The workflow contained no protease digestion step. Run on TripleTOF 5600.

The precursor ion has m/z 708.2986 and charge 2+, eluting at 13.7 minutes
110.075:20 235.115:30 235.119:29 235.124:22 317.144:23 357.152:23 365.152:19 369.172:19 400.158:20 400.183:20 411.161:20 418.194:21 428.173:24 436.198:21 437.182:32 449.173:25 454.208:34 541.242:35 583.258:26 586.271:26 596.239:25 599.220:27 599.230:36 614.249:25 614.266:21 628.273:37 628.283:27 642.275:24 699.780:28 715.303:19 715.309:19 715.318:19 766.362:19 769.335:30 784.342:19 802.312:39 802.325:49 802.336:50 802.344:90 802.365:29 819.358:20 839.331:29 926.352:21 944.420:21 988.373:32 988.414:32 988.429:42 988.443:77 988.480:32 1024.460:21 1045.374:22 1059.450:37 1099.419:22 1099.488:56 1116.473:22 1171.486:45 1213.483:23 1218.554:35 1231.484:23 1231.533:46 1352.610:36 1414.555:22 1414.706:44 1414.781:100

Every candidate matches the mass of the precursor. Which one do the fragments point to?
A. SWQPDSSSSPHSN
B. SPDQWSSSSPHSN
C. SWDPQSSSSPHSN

The answer is B, SPDQWSSSSPHSN. A count of matched b and y ions gives 9 for A, 13 for B and 9 for C.

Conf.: very high
Peak labels:
- y(3), 357.152
- y(4), 454.208
- y(5), 541.242
- y(6), 628.273
- y(7), 715.303
- y(8), 802.336
- y(9), 988.414
- y(10), 1116.473
- y(11), 1231.484
- b(4), 428.173
- b(5), 614.249
- b(10), 1059.450
- b(12)^2+, 642.275
- y(4)-H2O, 436.198
- y(4)-NH3, 437.182
- y(8)-H2O, 784.342
- y(10)-NH3, 1099.419
- y(11)-H2O, 1213.483
- b(4)-NH3, 411.161
- b(5)-H2O, 596.239
- a(4), 400.183
- a(5), 586.271
- p-NH3^2+, 699.780
- internal PDQWS, 614.266